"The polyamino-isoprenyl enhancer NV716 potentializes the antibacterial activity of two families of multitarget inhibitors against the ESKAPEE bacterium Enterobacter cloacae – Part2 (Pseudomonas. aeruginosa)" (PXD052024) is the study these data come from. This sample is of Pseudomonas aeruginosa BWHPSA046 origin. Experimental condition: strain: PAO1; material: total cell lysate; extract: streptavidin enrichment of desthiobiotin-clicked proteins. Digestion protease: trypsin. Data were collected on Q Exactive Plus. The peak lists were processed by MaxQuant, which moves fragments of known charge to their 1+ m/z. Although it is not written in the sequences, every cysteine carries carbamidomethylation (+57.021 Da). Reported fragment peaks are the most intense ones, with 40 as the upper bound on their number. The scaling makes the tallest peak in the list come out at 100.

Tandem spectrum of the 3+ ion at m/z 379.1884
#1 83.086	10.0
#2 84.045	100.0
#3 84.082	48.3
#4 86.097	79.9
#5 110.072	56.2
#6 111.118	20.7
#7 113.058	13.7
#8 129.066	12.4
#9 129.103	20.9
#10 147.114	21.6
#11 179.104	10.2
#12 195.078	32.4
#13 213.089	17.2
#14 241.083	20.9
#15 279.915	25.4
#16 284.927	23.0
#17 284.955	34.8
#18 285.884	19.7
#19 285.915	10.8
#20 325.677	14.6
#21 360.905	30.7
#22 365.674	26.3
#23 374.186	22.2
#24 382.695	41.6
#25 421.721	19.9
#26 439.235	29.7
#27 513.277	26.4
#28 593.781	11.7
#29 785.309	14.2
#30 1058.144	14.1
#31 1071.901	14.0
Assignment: EELNHTGAHK
Chance of being right: 99%
Formula: C47H74N16O17 | Monoisotopic mass: 1134.5418 Da | Matched intensity: 57% | Cleavages seen: 5 of 9 | From protein: Tryptophan synthase beta chain (trpB, P07345) | Measured neutral mass: 1134.543 Da
Marked peaks: imm. E-H2O = 84.045, imm. K-NH3 = 84.082, imm. L/I = 86.097, imm. H = 110.072, y1-H2O+ = 129.103, y1+ = 147.114, b2-H2O+ = 241.083, y6++ = 325.677, y7-NH3++ = 374.186, y7++ = 382.695, y8++ = 439.235, y5+ = 513.277